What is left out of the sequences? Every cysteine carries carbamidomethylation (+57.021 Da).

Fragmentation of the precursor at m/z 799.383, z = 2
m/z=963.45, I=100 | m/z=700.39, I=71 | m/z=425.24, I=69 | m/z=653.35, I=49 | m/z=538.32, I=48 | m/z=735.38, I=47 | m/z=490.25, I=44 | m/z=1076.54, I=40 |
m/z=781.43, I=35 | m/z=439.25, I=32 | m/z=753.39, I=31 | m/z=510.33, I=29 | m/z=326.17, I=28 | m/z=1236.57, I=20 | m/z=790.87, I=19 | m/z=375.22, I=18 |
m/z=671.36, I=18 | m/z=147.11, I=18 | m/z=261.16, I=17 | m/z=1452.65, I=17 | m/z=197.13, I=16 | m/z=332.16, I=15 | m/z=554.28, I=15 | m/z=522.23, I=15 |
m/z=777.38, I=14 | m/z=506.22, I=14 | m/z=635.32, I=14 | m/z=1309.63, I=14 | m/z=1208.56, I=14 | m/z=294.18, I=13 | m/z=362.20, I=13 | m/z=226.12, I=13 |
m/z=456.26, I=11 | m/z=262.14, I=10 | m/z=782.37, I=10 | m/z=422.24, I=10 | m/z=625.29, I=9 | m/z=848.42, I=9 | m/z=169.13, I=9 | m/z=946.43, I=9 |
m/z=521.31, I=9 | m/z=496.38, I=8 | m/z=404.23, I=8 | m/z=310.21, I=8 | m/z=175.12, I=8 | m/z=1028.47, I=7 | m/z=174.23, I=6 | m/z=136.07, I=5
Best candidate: RGIEGTYADLCTNK
Confidence: 0.99
Lower-ranked matches: none close
Mods: only the fixed ones; Elemental formula: C66H108N20O24S; Monoisotopic mass: 1596.7566 Da; Matched intensity: 29%; Bonds covered: 8 of 13; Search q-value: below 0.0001; Protein: Long-chain-fatty-acid--CoA ligase 6 (ACSL6, Q9UKU0); Taxon: Homo sapiens; Stretches of unproven order: R1-E4, G5-Y7
Matched peaks:
136.07	imm(Y)
147.11	y1
261.16	y2
362.20	y3
456.26	b4
522.23	y4
635.32	y5
777.38	b7
790.87	precursor-NH3++
848.42	b8
946.43	b9-NH3
963.45	b9
1076.54	b10
1236.57	b11

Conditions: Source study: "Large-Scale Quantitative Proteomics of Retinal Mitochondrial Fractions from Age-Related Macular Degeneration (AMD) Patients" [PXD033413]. organism=Homo sapiens. Experimental condition: material: retinal pigment epithelium, organelle-enriched fraction; clinical group: no AMD (Minnesota Grading System stage 1). Protein cleavage by trypsin. The instrument used was Orbitrap Fusion Lumos.